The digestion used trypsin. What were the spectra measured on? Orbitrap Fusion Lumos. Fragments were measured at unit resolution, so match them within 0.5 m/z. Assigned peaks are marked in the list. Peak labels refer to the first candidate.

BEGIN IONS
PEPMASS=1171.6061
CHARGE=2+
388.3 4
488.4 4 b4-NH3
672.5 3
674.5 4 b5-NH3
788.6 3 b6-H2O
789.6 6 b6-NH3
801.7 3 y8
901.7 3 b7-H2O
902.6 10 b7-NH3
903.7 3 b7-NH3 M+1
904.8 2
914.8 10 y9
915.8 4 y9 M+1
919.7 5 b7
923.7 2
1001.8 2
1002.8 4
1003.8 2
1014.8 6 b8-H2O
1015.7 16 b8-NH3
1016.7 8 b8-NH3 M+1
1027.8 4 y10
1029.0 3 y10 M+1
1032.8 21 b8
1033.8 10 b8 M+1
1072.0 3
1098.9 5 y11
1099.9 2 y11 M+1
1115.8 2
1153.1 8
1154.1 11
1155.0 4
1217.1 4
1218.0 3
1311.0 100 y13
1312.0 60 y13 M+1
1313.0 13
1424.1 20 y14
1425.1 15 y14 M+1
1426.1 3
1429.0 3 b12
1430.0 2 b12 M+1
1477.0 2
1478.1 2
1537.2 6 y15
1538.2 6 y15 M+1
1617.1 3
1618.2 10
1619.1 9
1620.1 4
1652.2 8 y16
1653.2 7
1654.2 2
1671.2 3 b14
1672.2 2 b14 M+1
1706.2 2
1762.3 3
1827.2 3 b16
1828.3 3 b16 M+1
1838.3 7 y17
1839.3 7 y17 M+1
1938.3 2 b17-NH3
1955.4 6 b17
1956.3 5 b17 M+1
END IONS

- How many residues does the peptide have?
  Its length is 21 residues.

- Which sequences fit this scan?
  QYNVWDLLPDAILEGVQPGSK (prob. 99%)

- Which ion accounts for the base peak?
  The signal at m/z 1311.0 is annotated y13: the last 13 residues (PDAILEGVQPGSK), charge 1+.

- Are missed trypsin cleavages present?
  Zero.